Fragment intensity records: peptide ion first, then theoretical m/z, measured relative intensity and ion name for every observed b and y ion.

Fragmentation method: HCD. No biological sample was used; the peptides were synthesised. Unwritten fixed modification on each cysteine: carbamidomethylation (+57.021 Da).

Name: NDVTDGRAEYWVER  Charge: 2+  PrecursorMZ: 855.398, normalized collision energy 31
175.119	312	y1
230.077	187	b2
329.146	62	b3
583.291	999	y9 2+
740.863	874	y12 2+
752.373	125	y5
952.452	125	y7
958.422	62	b9
1535.676	62	b13

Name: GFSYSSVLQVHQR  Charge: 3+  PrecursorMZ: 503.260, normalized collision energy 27
175.119	40	y1
205.097	270	b2
292.129	100	b3
303.178	80	y2
334.185	10	y5 2+
390.727	120	y6 2+
440.236	180	y3
483.778	180	y8 2+
527.294	609	y9 2+
539.305	140	y4
608.825	350	y10 2+
652.341	999	y11 2+
667.363	220	y5
780.448	250	y6
879.516	50	y7
966.548	70	y8
1053.580	90	y9

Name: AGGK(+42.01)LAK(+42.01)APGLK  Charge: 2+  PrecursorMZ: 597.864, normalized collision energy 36
129.066	40	b2
147.113	60	y1
186.087	20	b3
260.197	40	y2
317.218	70	y3
356.193	220	b4
414.271	999	y4
469.277	50	b5
485.308	290	y5
505.324	10	y9 2+
540.314	30	b6
655.414	190	y6
710.420	10	b7
726.451	509	y7
839.535	420	y8
1009.640	10	y9

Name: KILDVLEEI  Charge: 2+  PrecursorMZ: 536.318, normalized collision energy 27
132.102	849	y1
242.186	21	b2
261.145	204	y2
341.729	43	b6 2+
355.270	140	b3
390.187	75	y3
406.250	43	b7 2+
470.297	118	b4
470.771	21	b8 2+
503.271	43	y4
569.366	505	b5
682.450	634	b6
811.492	999	b7
940.535	956	b8

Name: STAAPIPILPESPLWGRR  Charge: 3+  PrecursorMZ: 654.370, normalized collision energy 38
175.119	240	y1
189.087	100	b2
260.124	220	b3
331.161	80	b4
388.242	10	y3
392.732	20	y6 2+
428.214	10	b5
436.248	90	y7 2+
541.298	30	b6
549.296	320	y9 2+
574.321	20	y4
605.838	240	y10 2+
662.380	70	y11 2+
710.907	999	y12 2+
784.458	30	y6
815.975	260	y14 2+
851.494	50	y15 2+
871.490	60	y7
887.012	60	y16 2+
1000.532	20	y8
1097.585	220	y9
1210.669	40	y10
1323.753	10	y11
1420.806	60	y12

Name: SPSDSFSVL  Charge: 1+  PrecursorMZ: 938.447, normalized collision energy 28
185.092	253	b2
231.170	60	y2
272.124	108	b3
318.202	24	y3
387.151	999	b4
465.271	36	y4
474.183	770	b5
621.251	819	b6
708.284	806	b7
807.352	746	b8
851.415	108	y8

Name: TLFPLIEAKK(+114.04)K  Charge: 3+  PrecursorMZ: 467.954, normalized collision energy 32
147.113	70	y1
215.139	320	b2
359.216	20	y5 2+
362.207	20	b3
415.758	70	y6 2+
472.300	110	y7 2+
517.346	50	y3
520.827	999	y8 2+
588.383	180	y4
594.361	519	y9 2+
717.425	340	y5
814.471	20	b7
830.509	420	y6
943.594	300	y7
1040.646	60	y8

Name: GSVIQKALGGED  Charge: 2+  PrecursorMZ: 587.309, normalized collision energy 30
134.045	999	y1
244.129	388	b3
263.087	223	y2
320.109	200	y3
357.213	447	b4
377.130	317	y4
465.748	188	y9 2+
490.214	212	y5
561.251	176	y6
613.367	176	b6
684.404	658	b7
689.346	576	y7
797.488	811	b8
817.405	599	y8
854.509	212	b9
911.531	376	b10
930.489	752	y9

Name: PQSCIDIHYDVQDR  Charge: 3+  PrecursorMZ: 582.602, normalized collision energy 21
175.119	60	y1
226.119	250	b2
313.151	20	b3
466.715	100	y7 2+
476.221	240	b8 2+
517.273	40	y4
523.257	999	y8 2+
557.753	60	b9 2+
580.770	30	y9 2+
586.265	10	b5
615.266	50	b10 2+
632.300	90	y5
637.312	30	y10 2+
701.292	450	b6
717.328	80	y11 2+
760.844	729	y12 2+
786.343	70	b13 2+
795.363	220	y6
814.376	30	b7
824.873	140	y13 2+
932.422	30	y7
951.435	10	b8

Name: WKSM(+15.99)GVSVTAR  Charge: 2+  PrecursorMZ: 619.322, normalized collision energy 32
175.119	133	y1
246.156	13	y2
315.182	240	b2
347.204	67	y3
402.214	107	b3
446.272	40	y4
526.282	466	y10 2+
533.304	213	y5
632.373	53	y6
689.394	346	y7
836.429	146	y8
923.461	999	y9
1051.556	40	y10

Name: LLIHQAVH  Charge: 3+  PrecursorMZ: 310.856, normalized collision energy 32
156.077	999	y1
227.175	30	b2
255.145	140	y2
296.154	739	y5 2+
326.182	150	y3
352.696	80	y6 2+
409.238	30	y7 2+
454.241	140	y4
591.300	160	y5

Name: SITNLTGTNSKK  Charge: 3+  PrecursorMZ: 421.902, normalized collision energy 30
147.113	190	y1
201.123	460	b2
275.208	100	y2
289.169	80	y5 2+
302.171	50	b3
317.680	50	y6 2+
362.240	80	y3
368.203	100	y7 2+
424.745	140	y8 2+
476.283	130	y4
481.767	100	y9 2+
532.291	340	y10 2+
577.330	120	y5
634.352	749	y6
735.400	999	y7
848.484	370	y8
962.527	20	y9